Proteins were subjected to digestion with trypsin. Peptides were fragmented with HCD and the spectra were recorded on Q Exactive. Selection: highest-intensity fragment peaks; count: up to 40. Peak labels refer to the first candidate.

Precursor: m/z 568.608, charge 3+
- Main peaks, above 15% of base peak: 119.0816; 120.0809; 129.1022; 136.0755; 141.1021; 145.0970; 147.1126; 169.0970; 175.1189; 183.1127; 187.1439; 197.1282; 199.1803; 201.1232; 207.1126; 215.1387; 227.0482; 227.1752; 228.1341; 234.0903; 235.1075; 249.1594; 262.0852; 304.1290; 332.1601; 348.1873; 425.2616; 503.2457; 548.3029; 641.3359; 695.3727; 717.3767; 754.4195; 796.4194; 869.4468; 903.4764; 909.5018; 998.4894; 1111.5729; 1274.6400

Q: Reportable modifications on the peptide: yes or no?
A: Yes. Modification list: carbamidomethylation on C2.

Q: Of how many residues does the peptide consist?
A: It contains 14 residues.

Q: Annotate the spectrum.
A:
175.1189	y1+
425.2616	y3+
641.3359	y5+
754.4195	y6+
869.4468	y7+
998.4894	y8+
1111.5729	y9+
1274.6400	y10+
262.0852	b2+
234.0903	a2+
332.1601	int. PAY
136.0755	Imm-Y

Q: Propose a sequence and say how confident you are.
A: TC[Carbamidomethyl]PAYIEDISEIHR (confidence 0.99)

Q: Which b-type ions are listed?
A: b2.

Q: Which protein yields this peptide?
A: Glycosyl transferase (CGS50_012730, A0A2J4JKY8, Faecalibacterium prausnitzii), residues 678 to 691 (shared; other genes: 35).

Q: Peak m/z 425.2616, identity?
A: m/z 425.2616 is labelled y3+, which refers to the last 3 residues (IHR), charge 1+.

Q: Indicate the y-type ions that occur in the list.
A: y1, y3, y5, y6, y7, y8, y9 and y10.